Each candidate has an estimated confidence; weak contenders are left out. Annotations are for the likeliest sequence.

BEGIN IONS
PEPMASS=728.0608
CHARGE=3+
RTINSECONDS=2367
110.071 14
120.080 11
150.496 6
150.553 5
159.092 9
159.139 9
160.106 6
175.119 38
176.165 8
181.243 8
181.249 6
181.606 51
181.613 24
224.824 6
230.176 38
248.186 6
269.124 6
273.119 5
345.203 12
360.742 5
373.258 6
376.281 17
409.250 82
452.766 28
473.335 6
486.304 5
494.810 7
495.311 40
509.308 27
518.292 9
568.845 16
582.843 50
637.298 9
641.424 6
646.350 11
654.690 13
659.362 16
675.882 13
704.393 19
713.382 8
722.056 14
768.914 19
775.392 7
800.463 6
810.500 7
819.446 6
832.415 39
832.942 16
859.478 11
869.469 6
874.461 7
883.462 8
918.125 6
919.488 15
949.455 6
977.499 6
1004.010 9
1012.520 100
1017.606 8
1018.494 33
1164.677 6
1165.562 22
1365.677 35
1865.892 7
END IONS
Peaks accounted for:
Imm-F 120.080
Imm-W 159.092
y1+ 175.119
b1+ 345.203
b3++ 409.250
b4++ 452.766
b5++ 509.308
y4+ 518.292
b6++ 582.843
y5+ 646.350
b7++ 675.882
b8++ 704.393
prec-H2O+++ 722.056
b9++ 768.914
y6+ 775.392
b3-NH3+ 800.463
y7+ 832.415
b10++ 832.942
b11-H2O++ 874.461
b11++ 883.462
y13++ 919.488
b5+ 1017.606
y8+ 1018.494
b6+ 1164.677
y9+ 1165.562
y11+ 1365.677
Proposed sequence: (+229.16)-DK(+229.16)DSLFWGEQTIER
Estimated confidence: almost certain
PTMs: a TMT 6/10/11-plex tag on the N-terminus and a TMT 6/10/11-plex tag on K2
Chemical formula: C92[13C]8H154N22[15N]2O30
Calculated monoisotopic mass: 2181.1472 Da
Intensity explained: 51%
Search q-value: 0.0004
Observed mass: 2181.161 Da
Order taken from the database: K2-D3, I12-E13

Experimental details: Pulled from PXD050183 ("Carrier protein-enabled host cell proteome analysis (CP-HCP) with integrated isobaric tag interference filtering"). Sample organism: Escherichia coli. Experimental condition: strain: DH5-alpha; material: cell lysate digest; medium: LB broth. The sample was digested using trypsin. Instrument: Orbitrap Fusion, HCD.